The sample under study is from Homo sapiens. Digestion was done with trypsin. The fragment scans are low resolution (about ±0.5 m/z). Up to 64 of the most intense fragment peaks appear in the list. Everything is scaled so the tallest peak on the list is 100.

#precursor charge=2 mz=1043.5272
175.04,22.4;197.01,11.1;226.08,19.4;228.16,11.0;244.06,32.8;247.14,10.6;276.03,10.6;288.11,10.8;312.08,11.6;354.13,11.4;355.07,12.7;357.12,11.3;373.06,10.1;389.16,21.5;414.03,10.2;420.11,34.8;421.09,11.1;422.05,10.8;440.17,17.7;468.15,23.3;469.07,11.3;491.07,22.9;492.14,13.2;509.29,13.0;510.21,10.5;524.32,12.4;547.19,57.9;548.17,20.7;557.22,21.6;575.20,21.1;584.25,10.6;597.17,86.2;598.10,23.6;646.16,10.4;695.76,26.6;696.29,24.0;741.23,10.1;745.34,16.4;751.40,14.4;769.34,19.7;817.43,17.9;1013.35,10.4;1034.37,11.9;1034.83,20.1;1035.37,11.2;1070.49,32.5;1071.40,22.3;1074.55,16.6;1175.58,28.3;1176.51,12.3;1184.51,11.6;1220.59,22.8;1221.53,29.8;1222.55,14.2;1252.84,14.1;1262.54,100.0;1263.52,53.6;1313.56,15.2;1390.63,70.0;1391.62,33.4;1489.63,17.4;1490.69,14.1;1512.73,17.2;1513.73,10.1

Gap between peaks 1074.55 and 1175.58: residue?
The step is 101.03; threonine (T) has residue mass 101.05 and matches it.

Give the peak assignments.
y10 = 1262.54 | b5 = 597.17 | y11 = 1390.63 | y10 iso1 = 1263.52 | y11 iso1 = 1391.62 | y9 = 1175.58 | y11++ = 695.76 | b6 = 696.29 | b5 iso1 = 598.10 | b4 = 468.15 | y1 = 175.04 | y4-H2O = 557.22 | y3 = 389.16 | y4 = 575.20 | y6 = 817.43 | a4 = 440.17 | y12 = 1489.63 | y8 = 1074.55 | y12++ = 745.34 | y12 iso1 = 1490.69 | y9 iso1 = 1176.51 | precursor-H2O++ = 1034.37 | b3 = 354.13 | a2 = 197.01 | y2 = 288.11

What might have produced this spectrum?
(pyro)-QLENEVKSTQEEIWTLR (prob. 99%)

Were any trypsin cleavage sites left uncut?
n = 1; after K7.

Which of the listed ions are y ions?
y1, y2, y3, y4, y6, y8, y9, y10, y11 and y12.